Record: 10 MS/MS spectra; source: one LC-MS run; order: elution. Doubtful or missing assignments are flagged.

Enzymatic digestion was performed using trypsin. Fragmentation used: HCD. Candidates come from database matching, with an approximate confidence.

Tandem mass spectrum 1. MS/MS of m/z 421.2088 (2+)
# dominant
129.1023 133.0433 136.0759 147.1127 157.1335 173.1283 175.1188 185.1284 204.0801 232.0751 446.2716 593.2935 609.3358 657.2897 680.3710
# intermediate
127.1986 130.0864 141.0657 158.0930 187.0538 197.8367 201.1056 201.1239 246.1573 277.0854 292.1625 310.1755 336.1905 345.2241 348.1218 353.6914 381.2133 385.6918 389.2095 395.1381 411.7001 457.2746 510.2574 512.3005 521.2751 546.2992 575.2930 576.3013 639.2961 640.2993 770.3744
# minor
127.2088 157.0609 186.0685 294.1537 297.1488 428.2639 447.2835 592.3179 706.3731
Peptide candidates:
* C[Carbamidomethyl]AYTVAR isolated at M+1 (99%)
Fragment assignments: 133.04 [a1], 136.08 [imm(Y)], 158.09 [y1-NH3], 173.13 [internal TV-CO], 175.12 [y1], 201.12 [internal TV], 204.08 [a2], 232.08 [b2], 246.16 [y2], 345.22 [y3], 395.14 [b3], 411.70 [precursor-H2O(2+)], 428.26 [y4-H2O], 446.27 [y4], 609.34 [y5], 680.37 [y6]

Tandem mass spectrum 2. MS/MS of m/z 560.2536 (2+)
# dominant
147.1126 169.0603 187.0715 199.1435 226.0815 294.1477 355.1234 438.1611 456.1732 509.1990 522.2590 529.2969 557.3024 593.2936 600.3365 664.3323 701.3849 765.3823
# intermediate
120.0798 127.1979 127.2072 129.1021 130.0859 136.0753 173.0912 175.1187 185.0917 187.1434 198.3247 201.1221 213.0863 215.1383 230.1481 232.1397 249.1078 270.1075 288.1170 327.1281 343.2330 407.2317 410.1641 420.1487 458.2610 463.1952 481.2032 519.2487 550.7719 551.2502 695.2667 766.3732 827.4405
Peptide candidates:
* AN[Ammonia-loss]GETAADIM[Oxidation]K (75%)
Fragment assignments: 129.10 [y1-H2O], 130.09 [y1-NH3], 147.11 [y1], 169.06 [b2], 173.09 [internal TA], 187.07 [internal GE], 226.08 [b3], 230.15 [y2-CH4SO], 270.11 [internal GET-H2O], 288.12 [internal GET], 294.15 [y2], 327.13 [a4], 343.23 [y3-CH4SO], 355.12 [b4], 407.23 [y3], 438.16 [b5-H2O], 456.17 [b5], 458.26 [y4-CH4SO], 509.20 [b6-H2O], 522.26 [y4], 529.30 [y5-CH4SO], 551.25 [precursor-H2O(2+)], 593.29 [y5], 600.34 [y6-CH4SO], 664.33 [y6], 695.27 [b8-H2O], 701.38 [y7-CH4SO], 765.38 [y7]

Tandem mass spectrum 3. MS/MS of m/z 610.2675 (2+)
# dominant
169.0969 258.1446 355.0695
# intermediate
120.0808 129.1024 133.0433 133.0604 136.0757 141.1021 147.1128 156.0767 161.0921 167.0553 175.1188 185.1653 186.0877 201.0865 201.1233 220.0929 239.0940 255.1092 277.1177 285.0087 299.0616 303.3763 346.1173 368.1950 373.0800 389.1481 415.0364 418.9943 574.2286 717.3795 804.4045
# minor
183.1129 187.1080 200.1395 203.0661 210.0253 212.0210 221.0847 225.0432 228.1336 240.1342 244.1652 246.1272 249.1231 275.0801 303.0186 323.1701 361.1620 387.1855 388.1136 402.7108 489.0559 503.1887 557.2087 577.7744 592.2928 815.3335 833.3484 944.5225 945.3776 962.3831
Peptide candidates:
* ANC[Carbamidomethyl]IDSTAEPAA (99%)
Fragment assignments: 133.04 [imm(C(cam))], 161.09 [y2], 186.09 [b2], 240.13 [y3-H2O], 258.14 [y3], 346.12 [b3], 387.19 [y4], 389.15 [internal C[Carbamidomethyl]ID], 503.19 [internal NC[Carbamidomethyl]ID], 557.21 [b5-NH3], 574.23 [b5], 815.33 [b8-H2O], 833.35 [b8], 962.38 [b9]

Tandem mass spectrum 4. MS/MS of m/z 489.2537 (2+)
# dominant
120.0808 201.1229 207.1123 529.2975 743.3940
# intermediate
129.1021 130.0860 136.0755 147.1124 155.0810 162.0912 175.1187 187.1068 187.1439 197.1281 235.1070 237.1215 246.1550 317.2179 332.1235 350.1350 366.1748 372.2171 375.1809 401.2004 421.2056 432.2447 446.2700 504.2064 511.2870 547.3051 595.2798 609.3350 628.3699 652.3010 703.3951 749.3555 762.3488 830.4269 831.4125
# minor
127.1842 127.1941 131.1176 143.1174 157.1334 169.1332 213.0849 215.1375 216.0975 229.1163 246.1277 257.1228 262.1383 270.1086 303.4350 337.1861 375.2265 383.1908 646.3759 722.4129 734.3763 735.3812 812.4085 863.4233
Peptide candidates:
* FSDVPN[Deamidated]GLK (99%)
Fragment assignments: 120.08 [imm(F)], 129.10 [y1-H2O], 130.09 [y1-NH3], 147.11 [y1], 169.13 [internal VP-CO], 197.13 [internal VP], 207.11 [a2], 213.08 [internal PN[Deamidated]], 235.11 [b2], 270.11 [internal PN[Deamidated]G], 317.22 [y3], 332.12 [b3-H2O], 350.14 [b3], 383.19 [internal PN[Deamidated]GL], 432.24 [y4], 529.30 [y5], 628.37 [y6], 743.39 [y7], 812.41 [y8-H2O], 830.43 [y8]

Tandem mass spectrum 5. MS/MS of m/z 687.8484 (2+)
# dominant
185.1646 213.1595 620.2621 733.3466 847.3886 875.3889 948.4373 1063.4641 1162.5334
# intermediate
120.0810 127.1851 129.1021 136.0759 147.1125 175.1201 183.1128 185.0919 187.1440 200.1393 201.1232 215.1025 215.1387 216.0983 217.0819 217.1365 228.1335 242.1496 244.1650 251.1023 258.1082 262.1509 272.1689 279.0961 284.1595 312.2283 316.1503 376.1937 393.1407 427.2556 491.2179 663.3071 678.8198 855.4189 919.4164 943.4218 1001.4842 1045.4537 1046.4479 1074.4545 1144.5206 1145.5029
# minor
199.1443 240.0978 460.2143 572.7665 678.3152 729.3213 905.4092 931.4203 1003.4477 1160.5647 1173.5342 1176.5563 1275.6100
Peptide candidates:
* VLVDTNIEDNSR (99%)
Fragment assignments: 175.12 [y1], 185.16 [a2], 200.14 [internal NI-CO], 213.16 [b2], 215.10 [internal VD], 216.10 [internal TN], 217.08 [internal DT], 228.13 [internal NI], 262.15 [y2], 312.23 [b3], 316.15 [internal VDT], 376.19 [y3], 427.26 [b4], 491.22 [y4], 572.77 [y10-H2O(2+)], 620.26 [y5], 733.35 [y6], 847.39 [y7], 948.44 [y8], 1045.45 [y9-H2O], 1046.45 [y9-H2O+i], 1063.46 [y9], 1144.52 [y10-H2O], 1145.50 [y10-NH3], 1162.53 [y10], 1275.61 [y11]

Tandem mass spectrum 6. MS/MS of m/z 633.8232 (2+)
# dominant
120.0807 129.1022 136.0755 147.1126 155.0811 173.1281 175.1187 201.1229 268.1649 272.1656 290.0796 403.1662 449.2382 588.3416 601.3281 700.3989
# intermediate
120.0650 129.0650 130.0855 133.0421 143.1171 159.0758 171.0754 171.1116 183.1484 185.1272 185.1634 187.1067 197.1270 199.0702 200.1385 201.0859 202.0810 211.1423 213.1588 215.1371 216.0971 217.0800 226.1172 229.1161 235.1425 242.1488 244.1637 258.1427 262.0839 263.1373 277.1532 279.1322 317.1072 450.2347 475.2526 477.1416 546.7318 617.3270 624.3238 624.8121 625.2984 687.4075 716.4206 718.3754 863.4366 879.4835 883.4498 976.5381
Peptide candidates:
* SNDAYKLAQEK (90%)
Fragment assignments: 129.10 [y1-H2O], 130.09 [y1-NH3], 136.08 [imm(Y)], 147.11 [y1], 202.08 [b2], 258.14 [y2-H2O], 317.11 [b3], 475.25 [y4], 588.34 [y5], 624.81 [precursor-H2O(2+)], 625.30 [precursor-NH3(2+)], 716.42 [y6], 863.44 [b8], 879.48 [y7]

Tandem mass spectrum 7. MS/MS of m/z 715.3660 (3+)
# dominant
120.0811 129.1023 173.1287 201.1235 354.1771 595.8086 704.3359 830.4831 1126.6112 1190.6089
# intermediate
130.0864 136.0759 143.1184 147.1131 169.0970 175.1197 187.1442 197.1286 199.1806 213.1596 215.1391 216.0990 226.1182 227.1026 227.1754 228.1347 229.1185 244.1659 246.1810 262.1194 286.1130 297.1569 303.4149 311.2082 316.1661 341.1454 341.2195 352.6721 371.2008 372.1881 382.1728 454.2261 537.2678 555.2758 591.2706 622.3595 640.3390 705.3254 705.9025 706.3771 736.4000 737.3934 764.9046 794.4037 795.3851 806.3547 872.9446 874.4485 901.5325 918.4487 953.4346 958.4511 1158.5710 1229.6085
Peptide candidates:
* GGNGLTDGPALPENLDTVM[Oxidation]KK isolated at M+1 (90%)
Fragment assignments: 129.10 [y1-H2O], 130.09 [y1-NH3], 147.11 [y1], 226.12 [internal GPA], 286.11 [b4], 341.15 [internal PEN], 382.17 [b5-NH3], 595.81 [y10(2+)], 622.36 [y5], 736.40 [y13(2+)], 737.39 [y6], 764.90 [y14(2+)], 872.94 [y16(2+)], 1126.61 [y10-CH4SO], 1190.61 [y10]

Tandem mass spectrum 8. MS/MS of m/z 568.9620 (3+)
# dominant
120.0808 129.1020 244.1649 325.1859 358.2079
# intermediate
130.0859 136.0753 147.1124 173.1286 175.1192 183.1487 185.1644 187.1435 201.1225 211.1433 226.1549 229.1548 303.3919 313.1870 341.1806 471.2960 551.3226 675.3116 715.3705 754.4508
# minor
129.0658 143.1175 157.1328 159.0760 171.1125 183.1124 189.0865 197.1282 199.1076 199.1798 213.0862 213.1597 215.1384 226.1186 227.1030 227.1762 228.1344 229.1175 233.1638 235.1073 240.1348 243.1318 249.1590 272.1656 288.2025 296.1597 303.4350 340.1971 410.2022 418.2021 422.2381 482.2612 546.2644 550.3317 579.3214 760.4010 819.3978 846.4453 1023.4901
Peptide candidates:
* KVNLLADFQEQENR isolated at M+1 (20%)
* KVNILADFQEQENR isolated at M+1 (20%)
Mass alone cannot separate the I and L versions.
Fragment assignments, assuming the first: 120.08 [imm(F)], 175.12 [y1], 211.14 [b2-NH3], 325.19 [b3-NH3], 418.20 [y3], 546.26 [y4], 675.31 [y5], 754.45 [b7]

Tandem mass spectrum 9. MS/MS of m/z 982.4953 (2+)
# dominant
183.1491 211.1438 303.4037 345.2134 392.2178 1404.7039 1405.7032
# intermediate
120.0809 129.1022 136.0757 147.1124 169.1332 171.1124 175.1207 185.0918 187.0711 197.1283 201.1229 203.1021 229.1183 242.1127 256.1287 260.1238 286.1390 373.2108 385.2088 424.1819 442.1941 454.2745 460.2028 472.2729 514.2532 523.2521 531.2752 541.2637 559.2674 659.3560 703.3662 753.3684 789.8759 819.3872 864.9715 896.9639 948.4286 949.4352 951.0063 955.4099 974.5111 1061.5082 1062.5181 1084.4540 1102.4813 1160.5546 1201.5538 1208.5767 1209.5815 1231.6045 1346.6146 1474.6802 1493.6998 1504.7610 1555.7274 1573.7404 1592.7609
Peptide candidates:
* SSVGEVPVFIEC[Carbamidomethyl]PC[Carbamidomethyl]GVVK isolated at M+1 (90%)
Fragment assignments: 120.08 [imm(F)], 129.10 [y1-H2O], 147.11 [y1], 256.13 [b3-H2O], 442.19 [b5-H2O], 460.20 [b5], 531.28 [a6], 541.26 [b6-H2O], 559.27 [b6], 659.36 [y6], 819.39 [y7], 948.43 [y8], 949.44 [y8+i], 1061.51 [y9], 1062.52 [y9+i], 1208.58 [y10], 1209.58 [y10+i], 1404.70 [y12], 1405.70 [y12+i]

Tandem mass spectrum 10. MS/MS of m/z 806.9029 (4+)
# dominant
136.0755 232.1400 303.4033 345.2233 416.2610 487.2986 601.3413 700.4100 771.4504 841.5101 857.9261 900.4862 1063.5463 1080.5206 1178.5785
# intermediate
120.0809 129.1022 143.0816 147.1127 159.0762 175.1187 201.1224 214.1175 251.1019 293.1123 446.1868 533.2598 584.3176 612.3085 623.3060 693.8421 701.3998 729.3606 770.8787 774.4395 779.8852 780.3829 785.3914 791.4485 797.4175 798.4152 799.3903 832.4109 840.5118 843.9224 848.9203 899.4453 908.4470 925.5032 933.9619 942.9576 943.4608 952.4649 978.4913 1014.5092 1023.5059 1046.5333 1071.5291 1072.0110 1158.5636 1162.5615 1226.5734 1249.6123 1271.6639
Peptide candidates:
* AAAEAHHKAIGSVDSNGVTSAADYEAVNAALGR isolated at M+1 (85%)
Fragment assignments: 136.08 [imm(Y)], 143.08 [b2], 159.08 [internal SA], 175.12 [y1], 201.12 [internal VT], 214.12 [b3], 232.14 [y2], 293.11 [internal YE], 345.22 [y3], 416.26 [y4], 487.30 [y5], 584.32 [y6-NH3], 601.34 [y6], 700.41 [y7], 771.45 [y8], 780.38 [b16(2+)], 799.39 [b8-NH3], 900.49 [y9], 943.46 [b20-H2O(2+)], 952.46 [b20(2+)], 1014.51 [b22-H2O(2+)], 1023.51 [b22(2+)], 1046.53 [y10-NH3], 1063.55 [y10], 1072.01 [b23-H2O(2+)], 1162.56 [b24(2+)], 1178.58 [y11], 1249.61 [y12]